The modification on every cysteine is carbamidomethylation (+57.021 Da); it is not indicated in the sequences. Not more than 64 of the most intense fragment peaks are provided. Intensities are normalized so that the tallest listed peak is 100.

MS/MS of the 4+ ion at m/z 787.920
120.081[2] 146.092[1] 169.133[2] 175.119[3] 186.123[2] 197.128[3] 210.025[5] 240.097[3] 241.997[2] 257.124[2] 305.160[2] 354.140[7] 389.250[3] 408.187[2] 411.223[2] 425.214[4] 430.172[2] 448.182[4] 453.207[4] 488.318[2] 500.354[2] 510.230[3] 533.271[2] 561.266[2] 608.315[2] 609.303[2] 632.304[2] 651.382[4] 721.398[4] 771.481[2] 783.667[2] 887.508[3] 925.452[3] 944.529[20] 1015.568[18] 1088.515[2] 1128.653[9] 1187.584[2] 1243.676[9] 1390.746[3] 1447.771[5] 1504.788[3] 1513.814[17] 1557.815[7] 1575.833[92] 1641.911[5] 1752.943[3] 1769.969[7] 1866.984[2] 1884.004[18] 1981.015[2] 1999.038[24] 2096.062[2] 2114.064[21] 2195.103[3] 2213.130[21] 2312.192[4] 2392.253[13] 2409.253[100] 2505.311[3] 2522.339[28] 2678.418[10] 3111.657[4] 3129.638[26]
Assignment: EQNVGVLPVVDN[Deamidated]NQKPCGIVTDRDIVLR
Confidence: 0.60
Competing matches: EQNVGVLPVVDNN[Deamidated]QKPCGIVTDRDIVLR (prob. 0.25)
Source protein: CBS domain containing protein (ACA1_246090, L8GMN2); Observed mass: 3147.651 Da
Matched peaks, taking the likeliest candidate:
y21	2409.253
y22	2522.339
y17	1999.038
y19	2213.130
y18	2114.064
y16	1884.004
y13	1513.814
y24	2678.418
b3-H2O	354.140
y15	1769.969
y14	1641.911
y20	2312.192
b4-H2O	453.207
b5-H2O	510.230
y1	175.119
b2-H2O	240.097
y19-H2O	2195.103
y15-NH3	1752.943
y22-NH3	2505.311
internal PV	197.128
b6-H2O	609.303
y17-H2O	1981.015
y6	771.481
y16-NH3	1866.984
internal PV-CO	169.133
y18-H2O	2096.062
internal PVVD	411.223
y4	500.354

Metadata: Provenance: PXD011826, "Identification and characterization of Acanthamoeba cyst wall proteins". Species sampled: Acanthamoeba castellanii str. Neff. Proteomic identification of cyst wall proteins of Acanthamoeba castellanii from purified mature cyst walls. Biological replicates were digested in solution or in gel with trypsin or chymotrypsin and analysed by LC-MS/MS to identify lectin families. Sample conditions: strain: Neff; material: purified mature cyst walls. Digestion enzyme: trypsin.